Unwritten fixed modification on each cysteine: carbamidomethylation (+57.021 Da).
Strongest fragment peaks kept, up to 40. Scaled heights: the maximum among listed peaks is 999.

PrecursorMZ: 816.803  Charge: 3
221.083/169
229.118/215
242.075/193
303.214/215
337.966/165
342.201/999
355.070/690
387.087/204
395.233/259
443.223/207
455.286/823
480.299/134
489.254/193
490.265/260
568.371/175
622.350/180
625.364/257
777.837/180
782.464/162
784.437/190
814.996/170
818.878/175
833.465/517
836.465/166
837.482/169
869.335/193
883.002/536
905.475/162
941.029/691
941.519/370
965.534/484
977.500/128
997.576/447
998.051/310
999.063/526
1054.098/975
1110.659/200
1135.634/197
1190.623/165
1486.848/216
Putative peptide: unknown
Neutral mass: 2447.387 Da

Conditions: Organism: Arabidopsis thaliana. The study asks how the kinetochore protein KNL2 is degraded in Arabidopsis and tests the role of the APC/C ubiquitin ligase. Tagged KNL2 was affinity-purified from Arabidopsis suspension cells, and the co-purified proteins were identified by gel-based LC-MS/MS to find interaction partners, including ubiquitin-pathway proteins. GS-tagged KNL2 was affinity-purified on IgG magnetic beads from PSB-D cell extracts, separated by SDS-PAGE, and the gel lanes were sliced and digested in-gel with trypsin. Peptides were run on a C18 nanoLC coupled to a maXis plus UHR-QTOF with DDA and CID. Conditions of this sample: extract: IgG bead affinity purification, in-gel tryptic digest. Digestion enzyme: trypsin. Which instrument? maXis.